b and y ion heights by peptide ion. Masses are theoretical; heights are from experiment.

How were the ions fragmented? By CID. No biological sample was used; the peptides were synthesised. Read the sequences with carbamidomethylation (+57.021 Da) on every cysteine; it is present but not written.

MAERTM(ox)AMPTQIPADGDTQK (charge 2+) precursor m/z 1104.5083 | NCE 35
376.219 4 y3
548.267 15 y5
663.294 3 y6
736.312 1 b6
773.365 2 b14²⁺
807.349 3 b7
831.384 44 y8
860.898 2 y16²⁺
938.389 18 b8
938.948 8 y17²⁺
944.468 6 y9
1003.470 2 y18²⁺
1031.456 3 b19²⁺
1038.988 2 y19²⁺
1072.527 100 y10
1136.490 1 b10
1264.548 6 b11
1270.627 18 y12
1377.632 38 b12
1401.668 2 y13
1545.722 3 b14
1660.749 21 b15
1832.798 6 b17

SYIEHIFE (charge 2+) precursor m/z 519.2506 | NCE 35
148.060 5 y1
251.103 38 b2
295.129 26 y2
364.187 10 b3
372.190 2 b6²⁺
394.203 7 y6²⁺
408.213 3 y3
445.724 16 b7²⁺
475.735 4 y7²⁺
493.229 6 b4
545.272 8 y4
630.288 4 b5
674.314 26 y5
743.372 33 b6
787.398 100 y6
890.441 70 b7

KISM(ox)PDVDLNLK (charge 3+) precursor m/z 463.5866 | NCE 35
147.113 1 y1
238.631 3 b4²⁺
242.186 6 b2
244.166 2 y4²⁺
260.197 3 y2
301.679 6 y5²⁺
329.218 5 b3
344.670 47 b6²⁺
351.213 16 y6²⁺
374.240 10 y3
394.205 75 b7²⁺
451.718 32 b8²⁺
457.253 2 y8²⁺
476.254 62 b4
487.324 41 y4
508.260 3 b9²⁺
530.771 5 y9²⁺
565.282 3 b10²⁺
574.287 4 y10²⁺
602.351 100 y5
621.824 4 b11²⁺
630.829 3 y11²⁺
688.333 25 b6
701.419 56 y6
787.402 3 b7
816.446 5 y7
913.499 4 y8

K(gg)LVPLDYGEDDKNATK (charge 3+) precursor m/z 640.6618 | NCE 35
281.171 2 y5²⁺
338.685 2 y6²⁺
356.229 10 b2
396.198 2 y7²⁺
433.241 3 y4
455.298 40 b3
460.720 1 y8²⁺
489.230 7 y9²⁺
561.336 7 y5
570.762 65 y10²⁺
622.812 2 b10²⁺
628.276 3 y11²⁺
665.434 2 b5
676.362 3 y6
684.818 2 y12²⁺
733.344 80 y13²⁺
780.461 21 b6
782.878 100 y14²⁺
791.389 6 y7
836.912 3 b14²⁺
839.420 5 y15²⁺
887.436 6 b15²⁺
920.432 3 y8
943.525 3 b7
977.453 6 y9
1000.546 1 b8
1129.589 1 b9
1140.517 3 y10
1255.544 1 y11

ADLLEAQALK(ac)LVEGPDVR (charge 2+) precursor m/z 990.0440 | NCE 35
486.267 14 y4
542.282 3 b5
543.289 100 y5
613.319 3 b6
654.382 12 b12²⁺
672.331 61 y6
741.378 3 b7
771.400 37 y7
812.415 8 b8
840.470 2 y15²⁺
853.454 2 b16²⁺
884.484 33 y8
902.988 1 b17²⁺
925.499 13 b9
954.525 2 y17²⁺
1054.589 22 y9
1095.604 32 b10
1167.673 14 y10
1208.688 29 b11
1238.710 8 y11
1307.757 64 b12
1366.769 6 y12
1436.800 90 b13
1437.806 33 y13
1493.821 17 b14
1566.849 3 y14
1705.901 1 b16
1804.969 10 b17

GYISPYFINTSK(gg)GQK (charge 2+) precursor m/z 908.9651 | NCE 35
332.193 8 y3
334.176 6 b3
421.208 11 b4
438.730 2 y7²⁺
495.272 2 y8²⁺
518.261 3 b5
568.807 3 y9²⁺
574.331 6 y4
650.338 5 y10²⁺
661.363 17 y5
681.324 10 b6
698.865 100 y11²⁺
742.381 77 y12²⁺
743.372 18 b12²⁺
762.410 20 y6
798.923 15 y13²⁺
828.393 17 b7
835.912 2 b14²⁺
876.453 83 y7
880.454 30 y14²⁺
941.477 16 b8
989.537 35 y8
1055.520 4 b9
1136.606 27 y9
1156.567 4 b10
1243.599 3 b11
1299.669 7 y10
1396.722 60 y11
1483.754 17 y12
1485.737 9 b12
1542.759 2 b13
1670.817 3 b14

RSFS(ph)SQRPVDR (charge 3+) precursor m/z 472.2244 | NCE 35
175.119 100 y1
244.140 10 b2
290.146 3 y2
321.688 5 y5²⁺
385.717 15 y6²⁺
387.153 2 b6²⁺
389.214 6 y3
391.209 5 b3
465.203 5 b7²⁺
486.267 64 y4
558.207 6 b4
563.264 34 b9²⁺
586.266 35 y9²⁺
620.777 85 b10²⁺
629.782 32 y10²⁺
642.368 2 y5
645.239 2 b5
770.427 2 y6
773.298 1 b6

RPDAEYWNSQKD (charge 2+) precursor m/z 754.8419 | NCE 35
254.161 21 b2
262.140 15 y2
366.669 1 b6²⁺
369.188 32 b3
390.198 3 y3
440.225 8 b4
459.709 8 b7²⁺
477.230 10 y4
516.730 11 b8²⁺
535.233 1 y8²⁺
560.246 20 b9²⁺
569.268 40 b5
591.273 16 y5
624.276 9 b10²⁺
628.265 26 y10²⁺
676.791 5 y11²⁺
688.323 20 b11²⁺
732.331 68 b6
777.353 12 y6
918.410 59 b7
940.416 21 y7
1032.453 60 b8
1069.458 3 y8
1119.485 31 b9
1140.496 47 y9
1247.544 100 b10
1255.523 34 y10
1352.575 4 y11